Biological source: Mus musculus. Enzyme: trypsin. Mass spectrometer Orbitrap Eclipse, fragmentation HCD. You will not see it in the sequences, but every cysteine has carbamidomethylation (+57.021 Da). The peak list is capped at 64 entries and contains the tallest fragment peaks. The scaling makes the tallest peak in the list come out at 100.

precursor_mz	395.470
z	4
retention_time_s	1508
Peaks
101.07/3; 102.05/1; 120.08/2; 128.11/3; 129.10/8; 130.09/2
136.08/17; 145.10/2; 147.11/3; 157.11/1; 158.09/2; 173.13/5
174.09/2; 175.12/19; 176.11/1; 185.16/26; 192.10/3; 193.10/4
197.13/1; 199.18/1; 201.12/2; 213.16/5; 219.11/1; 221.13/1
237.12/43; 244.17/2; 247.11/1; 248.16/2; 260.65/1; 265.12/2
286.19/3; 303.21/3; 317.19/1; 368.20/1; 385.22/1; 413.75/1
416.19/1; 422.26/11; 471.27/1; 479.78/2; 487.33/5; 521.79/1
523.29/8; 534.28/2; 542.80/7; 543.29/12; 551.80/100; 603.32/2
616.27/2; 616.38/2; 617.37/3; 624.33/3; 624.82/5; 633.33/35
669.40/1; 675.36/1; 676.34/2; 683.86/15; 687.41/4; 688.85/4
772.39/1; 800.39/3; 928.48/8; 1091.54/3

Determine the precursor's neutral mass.
Neutral mass = 4 × (m/z − 1.00728) = 1577.851 Da.

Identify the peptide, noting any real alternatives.
LVTYGSDRAEALKR
Confidence: 99%
Alternatives: -

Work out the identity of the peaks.
| m/z | ion |
|---|---|
| 175.12 | y1 |
| 303.21 | y2 |
| 487.33 | y4 |
| 244.17 | y4++ |
| 616.38 | y5 |
| 687.41 | y6 |
| 422.26 | y7++ |
| 479.78 | y8++ |
| 523.29 | y9++ |
| 551.80 | y10++ |
| 633.33 | y11++ |
| 683.86 | y12++ |
| 213.16 | b2 |
| 157.11 | y1-H2O |
| 158.09 | y1-NH3 |
| 286.19 | y2-NH3 |
| 669.40 | y6-H2O |
| 413.75 | y7-NH3++ |
| 542.80 | y10-H2O++ |
| 543.29 | y10-NH3++ |
| 624.33 | y11-H2O++ |
| 624.82 | y11-NH3++ |
| 603.32 | b6-H2O |
| 185.16 | a2 |
| 173.13 | int(VT-CO) |
| 201.12 | int(VT) |
| 237.12 | int(TY-CO) |
| 247.11 | int(TY-H2O) |
| 265.12 | int(TY) |
| 416.19 | int(GSDR) |
| 102.05 | immonium E |
| 136.08 | immonium Y |

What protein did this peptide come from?
Propionyl-CoA carboxylase alpha chain, mitochondrial (Pcca, Q91ZA3), residues 448 to 461.

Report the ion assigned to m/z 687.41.
m/z 687.41 corresponds to y6, i.e. the last 6 residues (AEALKR), charge 1+.